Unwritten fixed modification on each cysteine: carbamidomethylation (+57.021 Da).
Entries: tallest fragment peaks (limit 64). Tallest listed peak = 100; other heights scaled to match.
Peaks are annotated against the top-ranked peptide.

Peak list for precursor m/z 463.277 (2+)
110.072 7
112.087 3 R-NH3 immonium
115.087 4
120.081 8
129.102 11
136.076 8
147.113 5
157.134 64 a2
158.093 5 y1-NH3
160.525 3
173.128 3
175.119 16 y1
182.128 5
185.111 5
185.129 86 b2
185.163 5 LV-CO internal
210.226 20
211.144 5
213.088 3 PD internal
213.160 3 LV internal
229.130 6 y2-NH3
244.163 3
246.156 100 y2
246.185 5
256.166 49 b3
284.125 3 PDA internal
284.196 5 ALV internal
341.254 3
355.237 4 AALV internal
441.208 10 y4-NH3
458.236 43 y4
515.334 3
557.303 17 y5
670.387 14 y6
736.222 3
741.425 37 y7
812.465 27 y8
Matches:
* IAALVPDAR (high)
PTMs: none; Formula: C41H72N12O12; Share of listed intensity explained: 83%; Bond coverage: 7 of 8; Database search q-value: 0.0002; Taxon: Cupriavidus necator; Stretches of unproven order: P6-D7

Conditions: Species sampled: Cupriavidus necator H16. Promoter pull-down assays with crude protein extracts of a Ralstonia eutropha (Cupriavidus necator) H16-derived PHA copolymer-producing strain were used to find putative transcriptional regulators of the phasin gene phaP1 and the depolymerase genes phaZ3 and phaZ5. Extracts came from the growth phase (24 h, basal PHA) and the PHA-accumulation phase (72 h) on canola oil. Conditions of this sample: strain: Re2058/pCB113 (derived from H16); material: promoter pull-down eluate from crude protein extract; medium: mineral salts medium with canola oil and urea; treatment: promoter DNA pull-down. The peptides come from proteins digested with trypsin. Note that the instrument was Q Exactive HF. Fragment m/z values are singly charged equivalents where a charge could be assigned, and as recorded otherwise.